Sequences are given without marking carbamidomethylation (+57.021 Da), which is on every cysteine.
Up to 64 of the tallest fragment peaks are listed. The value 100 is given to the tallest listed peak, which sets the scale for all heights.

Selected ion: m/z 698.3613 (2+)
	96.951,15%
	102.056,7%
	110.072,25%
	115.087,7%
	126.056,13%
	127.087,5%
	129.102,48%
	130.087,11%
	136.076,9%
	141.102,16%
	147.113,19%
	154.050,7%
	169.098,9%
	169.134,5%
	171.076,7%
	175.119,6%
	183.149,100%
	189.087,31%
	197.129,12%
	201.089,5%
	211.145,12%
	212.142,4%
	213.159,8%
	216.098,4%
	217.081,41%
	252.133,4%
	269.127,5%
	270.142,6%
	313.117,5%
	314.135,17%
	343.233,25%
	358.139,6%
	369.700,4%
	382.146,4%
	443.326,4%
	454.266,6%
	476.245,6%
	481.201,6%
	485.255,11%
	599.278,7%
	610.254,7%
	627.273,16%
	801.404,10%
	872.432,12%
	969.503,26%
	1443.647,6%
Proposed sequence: SEPIPATNNEPVK, probability 0.99
Molecular formula: C60H98N16O22 | Theoretical neutral mass: 1394.7042 Da | Intensity explained: 46% | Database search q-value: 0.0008 | Observed mass: 1394.708 Da | Residues whose order the peaks leave open: S1-E2, T7-E10, P11-V12
Fragment ions:
129.102,y1-18
217.081,b2
189.087,a2
969.503,y9
343.233,y3
147.113,y1
314.135,b3
627.273,internal PATNNE
872.432,y8
130.087,y1-17
485.255,y9(2+)
801.404,y7
102.056,immonium E
476.245,y9-18(2+)
454.266,y4-18

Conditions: Cleaved with trypsin. The peptide ions were fragmented by HCD.